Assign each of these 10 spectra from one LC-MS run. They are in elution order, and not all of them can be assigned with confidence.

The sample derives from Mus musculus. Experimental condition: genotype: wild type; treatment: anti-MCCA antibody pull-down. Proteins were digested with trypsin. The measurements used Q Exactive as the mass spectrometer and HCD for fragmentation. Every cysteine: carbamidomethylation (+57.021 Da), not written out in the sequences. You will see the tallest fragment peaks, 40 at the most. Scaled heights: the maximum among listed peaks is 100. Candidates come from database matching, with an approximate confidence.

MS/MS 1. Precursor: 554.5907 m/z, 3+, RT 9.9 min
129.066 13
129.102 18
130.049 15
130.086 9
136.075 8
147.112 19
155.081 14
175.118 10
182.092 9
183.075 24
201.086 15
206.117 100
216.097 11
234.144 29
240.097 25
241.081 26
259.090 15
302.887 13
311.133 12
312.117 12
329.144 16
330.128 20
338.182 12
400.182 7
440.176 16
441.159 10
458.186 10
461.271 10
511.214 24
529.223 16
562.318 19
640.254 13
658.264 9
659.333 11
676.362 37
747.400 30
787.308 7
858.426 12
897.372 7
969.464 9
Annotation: y1 at 147.112, y2 at 234.144, y4 at 461.271, y5 at 562.318, y6 at 676.362, y7 at 747.400, b3 at 329.144, b4 at 458.186, b5 at 529.223, b6 at 658.264, b7 at 787.308, y1-H2O at 129.102, y1-NH3 at 130.086, y6-NH3 at 659.333, y8-NH3 at 858.426, b2-H2O at 182.092, b2-NH3 at 183.075, b3-H2O at 311.133, b3-NH3 at 312.117, b4-H2O at 440.176, b4-NH3 at 441.159, b5-H2O at 511.214, b6-H2O at 640.254, int. AE at 201.086, int. NT at 216.097, int. EE-H2O at 241.081, int. EE at 259.090, int. AEE at 330.128
Best candidate: QAEEAEEQANTNLSK, 99%
PTMs: none; Chemical formula: C66H108N20O30; Matched intensity: 66%

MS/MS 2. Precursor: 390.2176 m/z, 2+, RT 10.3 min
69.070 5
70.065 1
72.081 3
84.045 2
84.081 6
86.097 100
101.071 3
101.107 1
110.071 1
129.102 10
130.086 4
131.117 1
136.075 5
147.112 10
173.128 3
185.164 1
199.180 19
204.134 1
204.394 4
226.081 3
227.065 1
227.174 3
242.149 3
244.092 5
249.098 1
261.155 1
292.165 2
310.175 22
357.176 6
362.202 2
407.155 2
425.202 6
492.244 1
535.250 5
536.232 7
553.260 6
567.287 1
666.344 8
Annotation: y1 at 147.112, y2 at 310.175, y5 at 553.260, y6 at 666.344, b2 at 227.174, y1-H2O at 129.102, y1-NH3 at 130.086, y2-H2O at 292.165, y5-H2O at 535.250, y5-NH3 at 536.232, a2 at 199.180, int. GEG-H2O at 226.081, int. GEG at 244.092, int. LGEG at 357.176, int. GEGY at 407.155, imm E-H2O at 84.045, imm K-NH3 at 84.081, imm L/I at 86.097, imm K at 101.107, imm Y at 136.075
Best candidate: LLGEGYK, 60% / none of these, 40%

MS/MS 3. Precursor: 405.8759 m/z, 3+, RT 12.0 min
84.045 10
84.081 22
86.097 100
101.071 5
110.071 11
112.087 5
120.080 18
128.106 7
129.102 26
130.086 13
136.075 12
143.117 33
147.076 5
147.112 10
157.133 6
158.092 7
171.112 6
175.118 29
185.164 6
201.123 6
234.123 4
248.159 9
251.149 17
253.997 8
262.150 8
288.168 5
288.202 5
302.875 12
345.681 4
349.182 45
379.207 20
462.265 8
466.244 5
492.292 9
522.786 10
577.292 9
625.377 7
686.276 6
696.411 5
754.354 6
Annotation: y1 at 175.118, y2 at 262.150, y3 at 349.182, y4 at 462.265, y5 at 577.292, b2 at 251.149, b3 at 379.207, b4 at 492.292, b6 at 754.354, y1-NH3 at 158.092, int. LS at 201.123, imm Q-NH3 at 84.045, imm L/I at 86.097, imm Q at 101.071, imm H at 110.071, imm R-NH3 at 112.087
Best candidate: LHQLM(ox)DLSSR, 99%
PTMs: oxidation on M5; Chemical formula: C50H86N16O17S; Matched intensity: 55%; Organism: Mus musculus

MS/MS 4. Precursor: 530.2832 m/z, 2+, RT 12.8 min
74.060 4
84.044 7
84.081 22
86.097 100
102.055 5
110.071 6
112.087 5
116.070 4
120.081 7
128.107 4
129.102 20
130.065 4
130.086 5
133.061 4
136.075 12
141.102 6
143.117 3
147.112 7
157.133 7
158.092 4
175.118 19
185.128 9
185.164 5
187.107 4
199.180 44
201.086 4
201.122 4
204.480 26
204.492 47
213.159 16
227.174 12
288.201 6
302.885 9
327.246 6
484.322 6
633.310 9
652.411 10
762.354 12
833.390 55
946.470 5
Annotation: y1 at 175.118, y2 at 288.201, y5 at 633.310, y6 at 762.354, y7 at 833.390, y8 at 946.470, b2 at 227.174, y1-NH3 at 158.092, a2 at 199.180, int. IA-CO at 157.133, int. IA at 185.128, int. AE at 201.086, imm E-H2O at 84.044, imm L/I at 86.097, imm E at 102.055, imm R-NH3 at 112.087
Best candidate: IIAECNAIR, 99%
PTMs: only the fixed ones; Chemical formula: C44H78N14O14S; Matched intensity: 56%; Organism: Mus musculus

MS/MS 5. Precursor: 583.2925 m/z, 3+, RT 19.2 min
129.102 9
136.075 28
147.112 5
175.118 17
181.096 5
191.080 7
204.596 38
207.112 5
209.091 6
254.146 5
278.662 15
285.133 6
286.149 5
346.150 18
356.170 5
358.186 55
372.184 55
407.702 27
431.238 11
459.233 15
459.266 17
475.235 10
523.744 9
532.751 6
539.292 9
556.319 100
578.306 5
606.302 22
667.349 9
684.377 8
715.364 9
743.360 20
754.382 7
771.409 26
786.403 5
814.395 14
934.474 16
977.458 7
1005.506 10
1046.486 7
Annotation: y1 at 175.118, y4 at 459.266, y5 at 556.319, y5²⁺ at 278.662, y6 at 684.377, y7 at 771.409, y8 at 934.474, y9 at 1005.506, b2 at 209.091, b3 at 346.150, b4 at 459.233, b5 at 606.302, b6 at 743.360, b6²⁺ at 372.184, b7 at 814.395, b7²⁺ at 407.702, b8 at 977.458, b9²⁺ at 532.751, y2-NH3 at 286.149, y5-NH3 at 539.292, y6-NH3 at 667.349, y7-NH3 at 754.382, b2-H2O at 191.080, b9-H2O at 1046.486, b9-H2O²⁺ at 523.744, a2 at 181.096, a4 at 431.238, a5 at 578.306, a6 at 715.364, a7 at 786.403, int. FH at 285.133, int. FHA at 356.170, imm Y at 136.075
Best candidate: (pyro)-QPHLFHAYSQPGVQR, 99%
PTMs: cyclisation to pyroglutamate on the N-terminus; Chemical formula: C80H114N24O21; Matched intensity: 80%; Organism: Mus musculus

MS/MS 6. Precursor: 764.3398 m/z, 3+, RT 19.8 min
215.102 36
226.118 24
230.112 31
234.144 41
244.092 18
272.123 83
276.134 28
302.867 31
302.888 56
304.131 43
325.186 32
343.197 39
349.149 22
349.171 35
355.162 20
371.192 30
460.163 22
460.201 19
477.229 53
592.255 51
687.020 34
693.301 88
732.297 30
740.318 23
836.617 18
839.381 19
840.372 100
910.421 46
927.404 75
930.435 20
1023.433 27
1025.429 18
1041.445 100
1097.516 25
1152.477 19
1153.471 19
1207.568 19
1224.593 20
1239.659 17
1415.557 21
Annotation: no ion series assigned
Best candidate: no peptide assigned

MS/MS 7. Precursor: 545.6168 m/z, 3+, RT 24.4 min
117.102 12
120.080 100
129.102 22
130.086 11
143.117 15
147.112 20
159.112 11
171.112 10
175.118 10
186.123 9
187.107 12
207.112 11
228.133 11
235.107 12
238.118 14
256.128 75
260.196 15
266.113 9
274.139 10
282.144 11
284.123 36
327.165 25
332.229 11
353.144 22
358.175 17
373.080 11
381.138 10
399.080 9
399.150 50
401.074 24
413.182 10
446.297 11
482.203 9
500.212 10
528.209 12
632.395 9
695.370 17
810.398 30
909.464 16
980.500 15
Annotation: y1 at 147.112, y3 at 332.229, y6 at 695.370, y7 at 810.398, y8 at 909.464, y9 at 980.500, b2 at 228.133, y1-H2O at 129.102, y1-NH3 at 130.086, imm F at 120.080
Best candidate: VQGLEQAVDSFEGKK, 99%
PTMs: none; Chemical formula: C71H115N19O25; Matched intensity: 34%; Organism: Mus musculus

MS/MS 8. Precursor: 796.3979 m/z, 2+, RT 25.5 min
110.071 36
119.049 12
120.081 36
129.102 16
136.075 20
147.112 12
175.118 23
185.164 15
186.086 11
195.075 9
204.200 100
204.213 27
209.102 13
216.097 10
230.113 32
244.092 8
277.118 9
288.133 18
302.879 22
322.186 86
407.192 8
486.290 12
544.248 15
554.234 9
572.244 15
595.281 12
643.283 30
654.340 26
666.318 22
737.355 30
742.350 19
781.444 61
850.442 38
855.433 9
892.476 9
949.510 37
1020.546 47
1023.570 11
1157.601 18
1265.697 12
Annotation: y1 at 175.118, y2 at 322.186, y5 at 595.281, y6 at 666.318, y7 at 737.355, y8 at 850.442, y9 at 949.510, y10 at 1020.546, y11 at 1157.601, b5 at 572.244, b6 at 643.283, b7 at 742.350, b8 at 855.433, b3-H2O at 288.133, b5-H2O at 554.234, a5 at 544.248, int. HA at 209.102, int. AGT at 230.113, int. FE at 277.118, imm H at 110.071, imm F at 120.081
Best candidate: GTFEHAVLAAGTDFR, 99%
PTMs: none; Chemical formula: C71H106N20O22; Matched intensity: 58%; Organism: Mus musculus

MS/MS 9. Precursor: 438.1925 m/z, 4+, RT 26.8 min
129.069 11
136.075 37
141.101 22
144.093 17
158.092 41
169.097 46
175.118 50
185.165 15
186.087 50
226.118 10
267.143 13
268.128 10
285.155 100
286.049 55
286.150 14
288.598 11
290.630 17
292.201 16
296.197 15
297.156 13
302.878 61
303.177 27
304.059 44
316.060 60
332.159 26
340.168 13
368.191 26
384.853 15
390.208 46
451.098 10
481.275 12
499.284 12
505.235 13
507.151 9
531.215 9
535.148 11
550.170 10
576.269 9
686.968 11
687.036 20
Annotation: no ion series assigned
Best candidate: not identified

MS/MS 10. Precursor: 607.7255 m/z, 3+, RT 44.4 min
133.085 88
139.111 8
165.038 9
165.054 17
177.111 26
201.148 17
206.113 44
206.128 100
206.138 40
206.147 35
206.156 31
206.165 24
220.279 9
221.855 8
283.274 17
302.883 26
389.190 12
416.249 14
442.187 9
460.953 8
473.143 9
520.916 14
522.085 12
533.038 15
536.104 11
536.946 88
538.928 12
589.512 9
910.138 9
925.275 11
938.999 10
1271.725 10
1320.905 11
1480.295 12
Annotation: no ion series assigned
Best candidate: unknown